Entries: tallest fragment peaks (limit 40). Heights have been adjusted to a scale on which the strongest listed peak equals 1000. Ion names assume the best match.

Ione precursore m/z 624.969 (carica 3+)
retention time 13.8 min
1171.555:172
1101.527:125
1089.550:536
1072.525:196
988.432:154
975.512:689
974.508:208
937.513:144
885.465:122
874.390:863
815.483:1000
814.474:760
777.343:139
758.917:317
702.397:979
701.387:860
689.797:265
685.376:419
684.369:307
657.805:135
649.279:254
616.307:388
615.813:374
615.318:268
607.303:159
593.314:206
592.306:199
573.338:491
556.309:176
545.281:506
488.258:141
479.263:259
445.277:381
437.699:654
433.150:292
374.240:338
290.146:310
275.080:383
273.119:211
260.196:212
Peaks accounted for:
649.279 y5
777.343 y6
874.390 y7
437.699 y7++
988.432 y8
885.465 b9
Best hit: AEKDASVLANPQSEEER
Est. probability: 90%
Modifications: none | Calculated monoisotopic mass: 1871.8861 Da | Bonds covered: 4 of 16 | Source protein: Adenosylhomocysteinase (ahcY, Q1CY84) | Location: 155-171 | Taxon: Myxococcus xanthus | Observed mass: 1871.885 Da | Order not shown by the fragments: A1-A9, S13-R17
Probably co-isolated: SANC(cam)LQQANIK [z=2] - y2 260.196, b3 273.119, y3 374.240, b4 433.150, y4 445.277, y5 573.338, y7 814.474, y8 974.508

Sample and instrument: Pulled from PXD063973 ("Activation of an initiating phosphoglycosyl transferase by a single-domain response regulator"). Taxonomy: Myxococcus xanthus DK 1622. Experimental condition: strain: DK1622 background; material: cells. Protein cleavage by trypsin. Acquired on Orbitrap Exploris 480 with HCD.